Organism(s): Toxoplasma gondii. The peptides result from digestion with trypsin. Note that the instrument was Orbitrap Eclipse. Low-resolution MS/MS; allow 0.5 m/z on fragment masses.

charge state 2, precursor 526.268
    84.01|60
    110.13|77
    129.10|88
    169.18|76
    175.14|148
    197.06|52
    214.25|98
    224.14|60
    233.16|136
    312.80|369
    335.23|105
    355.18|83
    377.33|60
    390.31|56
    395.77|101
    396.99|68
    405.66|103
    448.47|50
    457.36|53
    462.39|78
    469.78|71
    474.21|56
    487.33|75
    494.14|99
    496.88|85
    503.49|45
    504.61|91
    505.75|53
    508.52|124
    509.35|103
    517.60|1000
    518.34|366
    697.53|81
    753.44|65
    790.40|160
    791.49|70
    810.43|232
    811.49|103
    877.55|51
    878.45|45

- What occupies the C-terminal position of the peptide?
  R, arginine.

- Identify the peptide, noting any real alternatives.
  1) QLGPEHSQR	confident, 98%

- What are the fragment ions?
  517.60 prec-H2O++; 810.43 y7+; 175.14 y1+; 811.49 y7+ 13C; 405.66 y7++; 214.25 a2+; 462.39 y8++; 110.13 immonium H; 753.44 y6+; 224.14 b2-H2O+; 377.33 y6++; 390.31 y3+; 877.55 b8+

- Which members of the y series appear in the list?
  y1, y3, y6, y7 and y8.

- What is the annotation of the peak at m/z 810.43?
  For m/z 810.43, the assignment is y7+: the last 7 residues (GPEHSQR), charge 1+.

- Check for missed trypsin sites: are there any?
  No missed cleavages.

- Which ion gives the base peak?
  Assignment for m/z 517.60: prec-H2O++, i.e. the whole peptide after loss of water.